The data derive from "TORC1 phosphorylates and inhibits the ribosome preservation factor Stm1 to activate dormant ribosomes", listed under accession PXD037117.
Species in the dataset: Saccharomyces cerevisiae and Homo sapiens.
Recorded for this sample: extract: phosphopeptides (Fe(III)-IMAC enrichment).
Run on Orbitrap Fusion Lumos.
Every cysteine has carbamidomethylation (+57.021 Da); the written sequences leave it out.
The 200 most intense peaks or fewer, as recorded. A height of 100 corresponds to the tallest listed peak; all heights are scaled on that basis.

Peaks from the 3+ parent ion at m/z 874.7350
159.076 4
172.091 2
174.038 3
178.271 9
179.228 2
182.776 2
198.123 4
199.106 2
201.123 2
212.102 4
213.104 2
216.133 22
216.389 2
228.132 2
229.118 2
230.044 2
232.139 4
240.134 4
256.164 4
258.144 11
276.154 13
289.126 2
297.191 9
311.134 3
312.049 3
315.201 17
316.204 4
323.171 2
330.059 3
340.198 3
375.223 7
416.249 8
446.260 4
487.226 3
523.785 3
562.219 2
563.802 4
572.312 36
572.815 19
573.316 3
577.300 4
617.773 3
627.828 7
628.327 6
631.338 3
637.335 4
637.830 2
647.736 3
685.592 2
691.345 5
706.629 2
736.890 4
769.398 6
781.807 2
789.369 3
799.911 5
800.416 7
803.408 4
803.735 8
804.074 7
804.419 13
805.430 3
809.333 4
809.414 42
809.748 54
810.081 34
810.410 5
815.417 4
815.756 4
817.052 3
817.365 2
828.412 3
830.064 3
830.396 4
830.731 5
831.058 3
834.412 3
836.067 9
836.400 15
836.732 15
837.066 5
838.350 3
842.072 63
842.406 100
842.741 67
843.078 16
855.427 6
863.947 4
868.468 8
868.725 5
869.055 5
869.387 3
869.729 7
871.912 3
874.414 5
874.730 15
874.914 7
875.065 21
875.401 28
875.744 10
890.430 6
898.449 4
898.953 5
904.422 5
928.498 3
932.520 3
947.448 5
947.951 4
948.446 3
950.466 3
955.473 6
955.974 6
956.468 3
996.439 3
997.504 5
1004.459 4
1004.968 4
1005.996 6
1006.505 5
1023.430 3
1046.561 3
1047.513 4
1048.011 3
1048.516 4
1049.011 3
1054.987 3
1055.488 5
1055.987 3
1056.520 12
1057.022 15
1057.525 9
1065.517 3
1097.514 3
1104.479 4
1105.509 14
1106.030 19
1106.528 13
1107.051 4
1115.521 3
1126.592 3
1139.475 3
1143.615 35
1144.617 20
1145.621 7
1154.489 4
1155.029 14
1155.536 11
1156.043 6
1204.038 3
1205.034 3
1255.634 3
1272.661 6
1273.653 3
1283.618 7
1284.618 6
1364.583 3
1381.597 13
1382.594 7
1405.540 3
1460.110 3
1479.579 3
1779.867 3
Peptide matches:
* SKVTTNS[+79.9663]QGS[+79.9663]SLEPNKLNMAVEK (80%)
* SKVTTNS[+79.9663]QGSS[+79.9663]LEPNKLNMAVEK (15%)
Measured neutral mass: 2621.183 Da
Peaks accounted for for the leading candidate: p-H3PO4 3+ M+1 at 842.41, p-H3PO4 3+ M+2 at 842.74, p-H3PO4 3+ at 842.07, y10 2+ at 572.31, y10 at 1143.62, p 3+ M+2 at 875.40, b2 at 216.13, p 3+ M+1 at 875.07, y10 M+1 at 1144.62, y10 2+ M+1 at 572.82, b3 at 315.20, p-H3PO4 3+ M+3 at 843.08, p 3+ at 874.73, y20-H3PO4 2+ at 1105.51, b13-H3PO4 at 1381.60, y7 at 804.42, y2 at 276.15, y2-H2O at 258.14, p 3+ M+3 at 875.74, b3-H2O at 297.19, b4 at 416.25, b13-H3PO4 M+1 at 1382.59, y11-H2O 2+ at 627.83, p-H2O 3+ M+3 at 869.73, y15-H3PO4 2+ M+1 at 800.42, y3 at 375.22, y10 M+2 at 1145.62, y11 at 1272.66, y11-H2O 2+ M+1 at 628.33, y17-H3PO4 2+ at 947.45, y15-H3PO4 2+ at 799.91, p-H2O 3+ at 868.73, y16-NH3 2+ at 904.42, p-H2O 3+ M+1 at 869.06, y6 at 691.35, y19-H3PO4 2+ M+1 at 1055.49, y10-NH3 2+ at 563.80, y4 at 446.26, y16-H3PO4 2+ at 863.95, b3 M+1 at 316.20, y17-H3PO4 2+ M+1 at 947.95, y13 2+ at 736.89, int. PN at 212.10, y18-H3PO4 2+ M+1 at 1004.97, y5 at 577.30, b2-H2O at 198.12, y20 2+ at 1154.49, y18-H3PO4 2+ at 1004.46, y8 at 932.52, y10 2+ M+2 at 573.32, y19-H3PO4 2+ at 1054.99, y9 at 1046.56, y9 2+ at 523.79, y7 M+1 at 805.43, y10-NH3 at 1126.59, y19-H3PO4 2+ M+2 at 1055.99, y17-H3PO4 2+ M+2 at 948.45, b13 at 1479.58, int. PNK at 340.20, b6 at 631.34, p-H2O 3+ M+2 at 869.39, y21 2+ at 1204.04, b11-H3PO4 at 1139.48, y11 M+1 at 1273.65, y11-NH3 at 1255.63, b8-H3PO4 at 828.41, int. VE at 229.12, int. VT at 201.12, b2-NH3 at 199.11, int. LN at 228.13